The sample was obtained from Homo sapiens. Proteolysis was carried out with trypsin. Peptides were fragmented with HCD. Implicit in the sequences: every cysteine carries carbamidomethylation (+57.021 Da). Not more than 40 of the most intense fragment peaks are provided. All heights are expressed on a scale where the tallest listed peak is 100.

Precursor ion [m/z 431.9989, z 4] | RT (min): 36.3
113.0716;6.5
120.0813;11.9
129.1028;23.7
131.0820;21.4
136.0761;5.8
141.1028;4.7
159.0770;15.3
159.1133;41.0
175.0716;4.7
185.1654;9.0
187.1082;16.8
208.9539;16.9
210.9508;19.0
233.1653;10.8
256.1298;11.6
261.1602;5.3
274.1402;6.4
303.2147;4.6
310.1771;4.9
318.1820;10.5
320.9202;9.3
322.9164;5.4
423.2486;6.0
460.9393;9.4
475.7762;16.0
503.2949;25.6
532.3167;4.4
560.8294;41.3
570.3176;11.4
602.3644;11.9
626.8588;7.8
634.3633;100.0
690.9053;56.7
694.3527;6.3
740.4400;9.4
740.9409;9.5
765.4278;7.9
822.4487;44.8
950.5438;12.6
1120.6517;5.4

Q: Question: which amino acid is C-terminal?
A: K (lysine).

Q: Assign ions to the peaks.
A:
  303.2147 y2 +RK
  503.2949 y4 +AE
  602.3644 y5 +V
  765.4278 y6 +Y
  822.4487 y7 +G
  950.5438 y8 +K
  475.7762 y8(2+)
  532.3167 y9(2+) +L
  1120.6517 y10 +G
  560.8294 y10(2+)
  634.3633 y11(2+) +F
  423.2486 y11(3+)
  690.9053 y12(2+) +I
  460.9393 y12(3+)
  740.4400 y13(2+) +V
  159.0770 b2 +AS
  129.1028 y1-H2O
  131.0820 a2
  159.1133 SV-CO internal
  175.0716 SS internal
  187.1082 SV internal
  233.1653 IF-CO internal
  256.1298 SSV-H2O internal
  261.1602 IF internal
  274.1402 SSV internal
  318.1820 IFG internal
  120.0813 imm. F
  136.0761 imm. Y
  740.9409 y13(2+) isotope

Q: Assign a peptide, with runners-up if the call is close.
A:
1) ASSVIFGLKGYVAERK: high

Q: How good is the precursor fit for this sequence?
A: theoretical_mz=431.9978; error=+2.5 ppm.